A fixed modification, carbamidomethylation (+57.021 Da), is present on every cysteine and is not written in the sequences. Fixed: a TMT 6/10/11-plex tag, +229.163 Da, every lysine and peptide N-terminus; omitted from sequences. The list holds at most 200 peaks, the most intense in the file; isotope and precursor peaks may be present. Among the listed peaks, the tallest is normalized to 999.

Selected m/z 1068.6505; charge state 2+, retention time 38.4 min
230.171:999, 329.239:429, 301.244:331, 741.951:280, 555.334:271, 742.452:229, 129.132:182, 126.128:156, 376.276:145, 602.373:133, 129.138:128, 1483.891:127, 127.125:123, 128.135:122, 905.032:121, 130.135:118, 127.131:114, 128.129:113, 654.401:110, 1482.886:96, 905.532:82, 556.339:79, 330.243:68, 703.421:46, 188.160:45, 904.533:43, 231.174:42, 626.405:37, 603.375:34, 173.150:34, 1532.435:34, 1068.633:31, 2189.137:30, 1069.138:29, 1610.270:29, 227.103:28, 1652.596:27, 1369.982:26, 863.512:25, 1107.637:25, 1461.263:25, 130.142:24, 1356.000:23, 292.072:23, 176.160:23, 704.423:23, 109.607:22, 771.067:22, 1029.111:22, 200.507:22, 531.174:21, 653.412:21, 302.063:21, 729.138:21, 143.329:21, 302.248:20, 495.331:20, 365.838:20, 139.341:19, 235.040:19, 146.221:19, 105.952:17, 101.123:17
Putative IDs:
#1 VPEVPPKEVTPEK	99%
Formula: C90[13C]12H169N18[15N]3O27; Precursor mass error: +2.5 ppm; Matched intensity: 83%; Bonds covered: 6 of 12; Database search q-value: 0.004; Source protein: Titin (Ttn, A2ASS6); Position in protein: 11871-11883; Taxon: Mus musculus; Precursor neutral mass: 2135.286 Da; Order not shown by the fragments: P2-E3, P5-V9, P11-E12
Interpreted peaks: 126.128 reporter; 127.125 reporter; 127.131 reporter; 128.129 reporter; 128.135 reporter; 129.132 reporter; 129.138 reporter; 130.135 reporter; 130.142 reporter; 227.103 int. PE; 230.171 cleaved tag; 231.174 cleaved tag+i; 301.244 a1; 302.248 a1+i; 329.239 b1; 330.243 b1+i; 376.276 y1; 555.334 b3; 556.339 b3+i; 602.373 y3; 603.375 y3+i; 626.405 a4; 654.401 b4; 703.421 y4; 704.423 y4+i; 741.951 y9²⁺; 742.452 y9²⁺+i; 904.533 y12²⁺; 1482.886 y9; 1483.891 y9+i

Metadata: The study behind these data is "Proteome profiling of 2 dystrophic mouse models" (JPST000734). The sample was sourced from Mus musculus. The peptides come from proteins digested with trypsin. Peptides were fragmented with HCD and the spectra were recorded on Q Exactive.